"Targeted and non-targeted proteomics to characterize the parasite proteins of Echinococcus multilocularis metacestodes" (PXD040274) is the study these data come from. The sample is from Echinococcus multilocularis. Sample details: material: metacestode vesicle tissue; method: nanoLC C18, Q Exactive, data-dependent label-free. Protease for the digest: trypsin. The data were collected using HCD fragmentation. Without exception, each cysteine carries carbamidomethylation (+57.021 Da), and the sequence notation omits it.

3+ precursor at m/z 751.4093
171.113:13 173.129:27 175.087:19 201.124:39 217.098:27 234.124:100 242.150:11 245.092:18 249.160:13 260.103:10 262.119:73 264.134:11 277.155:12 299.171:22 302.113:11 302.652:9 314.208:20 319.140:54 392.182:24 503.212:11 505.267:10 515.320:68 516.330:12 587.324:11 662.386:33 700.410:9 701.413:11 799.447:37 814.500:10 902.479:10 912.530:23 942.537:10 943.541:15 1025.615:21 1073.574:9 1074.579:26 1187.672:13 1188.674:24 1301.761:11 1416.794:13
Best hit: NFGLQYLDLYLIHFPASLK - 99%
Modified residues: none
Elemental formula: C110H162N24O27
Intensity explained: 70%
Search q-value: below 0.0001
From protein: Aldo keto reductase family 1 member B4 (EmuJ_000155600, A0A087W014)
Protein's organism: Echinococcus multilocularis
Assignments:
internal GL: 171.113
y4-17^2: 201.124
a2: 234.124
internal LQ: 242.150
b2-17: 245.092
y5-18^2: 249.160
b2: 262.119
internal YL: 277.155
internal GLQ: 299.171
b3-17: 302.113
b3: 319.140
internal YLD: 392.182
internal YLDL: 505.267
y5: 515.320
y6: 662.386
y7: 799.447
y8: 912.530
y9: 1025.615
y10: 1188.674
y11: 1301.761
y12: 1416.794
Looks chimeric with: TVIIMELINNIAR (2+), giving b3 314.208, y5 587.324, y6 700.410, y8 942.537, y9 1073.574